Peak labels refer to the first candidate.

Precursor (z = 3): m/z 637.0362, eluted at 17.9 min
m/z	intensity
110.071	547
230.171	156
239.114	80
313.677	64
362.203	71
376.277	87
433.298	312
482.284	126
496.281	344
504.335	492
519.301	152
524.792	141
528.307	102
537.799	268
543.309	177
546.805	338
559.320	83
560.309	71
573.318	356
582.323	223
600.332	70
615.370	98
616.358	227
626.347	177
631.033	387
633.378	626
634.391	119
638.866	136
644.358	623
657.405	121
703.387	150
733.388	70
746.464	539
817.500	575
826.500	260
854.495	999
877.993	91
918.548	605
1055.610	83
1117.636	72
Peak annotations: 376.277 = y1, 433.298 = y2, 504.335 = y3, 633.378 = y4, 746.464 = y5, 817.500 = y6, 918.548 = y7, 1055.610 = y8, 528.307 = y8²⁺, 543.309 = b5, 644.358 = b6, 854.495 = b8, 496.281 = b9²⁺, 546.805 = b10²⁺, 582.323 = b11²⁺, 638.866 = b12²⁺, 703.387 = b13²⁺, 615.370 = y4-H2O, 519.301 = y8-H2O²⁺, 626.347 = b6-H2O, 537.799 = b10-H2O²⁺, 573.318 = b11-H2O²⁺, 616.358 = a6, 826.500 = a8, 631.033 = precursor-H2O³⁺, 239.114 = int HT, 110.071 = Imm-H, 230.171 = intact tag
Putative IDs:
1. (tmt)-GAGGATPLHTALEAGK(tmt) [99%]
Modified residues: a TMT 6/10/11-plex tag on the N-terminus and a TMT 6/10/11-plex tag on K16
Calculated mass: 1908.0835 Da
Species: Chlamydomonas reinhardtii
Residues whose order the peaks leave open: G1-A5, P7-L8

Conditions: Derived from Chlamydomonas reinhardtii. Experimental condition: material: extracellular vesicles from culture medium. Digestion of the proteins employed trypsin. Instrument: Orbitrap Fusion; fragmentation: HCD.